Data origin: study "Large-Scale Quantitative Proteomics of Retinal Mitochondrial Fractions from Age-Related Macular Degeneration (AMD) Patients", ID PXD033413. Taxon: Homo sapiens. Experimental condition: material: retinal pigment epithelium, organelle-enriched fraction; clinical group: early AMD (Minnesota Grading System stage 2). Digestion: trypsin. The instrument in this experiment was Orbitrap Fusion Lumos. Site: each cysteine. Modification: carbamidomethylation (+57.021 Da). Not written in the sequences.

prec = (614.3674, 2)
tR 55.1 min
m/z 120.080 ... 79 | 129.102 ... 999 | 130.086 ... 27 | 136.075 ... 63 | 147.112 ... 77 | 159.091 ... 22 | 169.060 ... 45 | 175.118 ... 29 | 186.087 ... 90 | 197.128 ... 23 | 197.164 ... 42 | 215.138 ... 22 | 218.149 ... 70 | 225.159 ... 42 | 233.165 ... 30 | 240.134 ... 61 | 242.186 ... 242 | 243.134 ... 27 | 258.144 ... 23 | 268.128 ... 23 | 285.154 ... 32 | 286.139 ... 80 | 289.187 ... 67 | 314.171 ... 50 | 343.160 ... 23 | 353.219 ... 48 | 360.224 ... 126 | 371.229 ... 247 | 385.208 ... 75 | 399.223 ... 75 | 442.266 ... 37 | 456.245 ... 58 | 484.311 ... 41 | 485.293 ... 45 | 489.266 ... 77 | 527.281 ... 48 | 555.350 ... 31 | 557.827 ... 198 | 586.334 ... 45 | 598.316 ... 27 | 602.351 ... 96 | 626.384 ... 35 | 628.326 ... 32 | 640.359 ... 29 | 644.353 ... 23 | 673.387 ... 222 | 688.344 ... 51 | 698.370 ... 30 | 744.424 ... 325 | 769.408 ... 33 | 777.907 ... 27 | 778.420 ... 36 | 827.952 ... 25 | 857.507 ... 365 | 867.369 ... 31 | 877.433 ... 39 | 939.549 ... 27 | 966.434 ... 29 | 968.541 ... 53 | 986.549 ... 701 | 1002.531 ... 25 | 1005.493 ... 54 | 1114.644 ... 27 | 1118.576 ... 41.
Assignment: LKELAALEAAAK (confidence 99%)
PTMs: none
Theoretical neutral mass: 1226.7234 Da
Mass error: -2.6 ppm
Share of listed intensity explained: 77%
Cleavages seen: 11 of 11
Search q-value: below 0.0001
Protein match: Cyclic nucleotide-gated channel beta-1 (CNGB1, Q14028)
Residues: 1136-1147
Observed mass: 1226.720 Da
Peak assignments: 147.112 -> y1, 218.149 -> y2, 289.187 -> y3, 360.224 -> y4, 489.266 -> y5, 602.351 -> y6, 673.387 -> y7, 744.424 -> y8, 857.507 -> y9, 986.549 -> y10, 1114.644 -> y11, 557.827 -> y11++, 242.186 -> b2, 371.229 -> b3, 484.311 -> b4, 555.350 -> b5, 626.384 -> b6, 939.549 -> b9, 129.102 -> y1-H2O, 130.086 -> y1-NH3, 968.541 -> y10-H2O, 225.159 -> b2-NH3, 353.219 -> b3-H2O, 215.138 -> int. EL-CO, 240.134 -> int. KE-H2O, 243.134 -> int. EL, 258.144 -> int. KE, 314.171 -> int. ELA, 343.160 -> int. EAAA, 385.208 -> int. ELAA, 442.266 -> int. KELA